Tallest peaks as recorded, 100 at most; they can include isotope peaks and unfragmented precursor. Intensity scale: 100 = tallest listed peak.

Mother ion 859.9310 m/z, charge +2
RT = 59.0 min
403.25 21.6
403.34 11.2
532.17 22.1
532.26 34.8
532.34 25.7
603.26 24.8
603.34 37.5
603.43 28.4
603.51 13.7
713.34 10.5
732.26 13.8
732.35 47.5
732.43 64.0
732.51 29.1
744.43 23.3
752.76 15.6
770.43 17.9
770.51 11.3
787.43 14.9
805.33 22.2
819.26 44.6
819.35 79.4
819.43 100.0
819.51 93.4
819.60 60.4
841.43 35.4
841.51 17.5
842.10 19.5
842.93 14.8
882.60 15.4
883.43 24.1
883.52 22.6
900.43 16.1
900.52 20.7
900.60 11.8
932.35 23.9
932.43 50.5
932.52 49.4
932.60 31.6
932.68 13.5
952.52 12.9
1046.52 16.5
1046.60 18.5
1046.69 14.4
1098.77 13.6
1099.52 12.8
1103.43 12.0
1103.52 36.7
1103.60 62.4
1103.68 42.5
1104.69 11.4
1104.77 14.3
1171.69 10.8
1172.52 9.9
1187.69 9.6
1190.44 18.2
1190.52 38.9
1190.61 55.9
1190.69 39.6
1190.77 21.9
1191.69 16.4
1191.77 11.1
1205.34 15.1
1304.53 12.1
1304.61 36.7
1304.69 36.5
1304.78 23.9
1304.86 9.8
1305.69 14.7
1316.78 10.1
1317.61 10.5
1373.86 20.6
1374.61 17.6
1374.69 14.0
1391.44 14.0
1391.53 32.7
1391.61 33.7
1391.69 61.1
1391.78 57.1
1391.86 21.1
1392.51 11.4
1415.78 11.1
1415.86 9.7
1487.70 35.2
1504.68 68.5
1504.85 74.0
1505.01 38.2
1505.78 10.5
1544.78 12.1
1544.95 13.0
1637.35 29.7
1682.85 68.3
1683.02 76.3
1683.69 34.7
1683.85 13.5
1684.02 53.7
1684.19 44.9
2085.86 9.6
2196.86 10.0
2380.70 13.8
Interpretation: ITISNSGNLSEAEVER [99%]
Modified residues: none
Formula: C70H119N21O29
Explained intensity: 28%
Bonds covered: 14 of 15
Protein match: Chaperone protein DnaK (dnaK, Q6MT06)
Precursor neutral mass: 1717.847 Da
Residues whose order the peaks leave open: I1-T2
Ion assignments: 403.25 (y3), 532.26 (y4), 603.34 (y5), 732.43 (y6), 819.43 (y7), 932.43 (y8), 1046.60 (y9), 1103.60 (y10), 1190.61 (y11), 1304.61 (y12), 1391.69 (y13), 1504.85 (y14), 787.43 (b8), 900.52 (b9), 1187.69 (b12), 1316.78 (b13), 1415.78 (b14), 1544.95 (b15), 770.43 (b8-17), 882.60 (b9-18), 883.43 (b9-17), 1099.52 (b11-17), 1317.61 (b13 isotope)

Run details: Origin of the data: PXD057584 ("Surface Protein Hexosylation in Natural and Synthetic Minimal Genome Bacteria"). Species in the dataset: Mycoplasmoides genitalium G37 and Mycoplasma mycoides subsp. capri str. GM12. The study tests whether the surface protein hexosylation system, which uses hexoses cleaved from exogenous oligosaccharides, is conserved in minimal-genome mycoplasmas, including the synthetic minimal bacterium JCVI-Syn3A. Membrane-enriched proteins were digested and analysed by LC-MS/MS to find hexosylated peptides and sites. Stationary-phase cells grown in SP4 with maltose, PBS-washed, osmotically lysed, membranes pelleted at 36,000 x g; Rapigest, reduction/alkylation, trypsin/Lys-C digest, C18 cleanup; nanoLC C18 on Orbitrap Velos Pro, top-18 CID DDA. The sample: strain: JCVI-Syn3A; material: membrane-enriched cell fraction; genotype: synthetic minimal genome; medium: SP4 medium with 3 mg/mL maltose; time: stationary phase; extract: trypsin/Lys-C digest, C18 cleanup. The protein sample was treated with trypsin for digestion. The experiment used LTQ Orbitrap Velos Pro as its mass spectrometer. Fragment masses are of low resolution, good to about 0.5 m/z.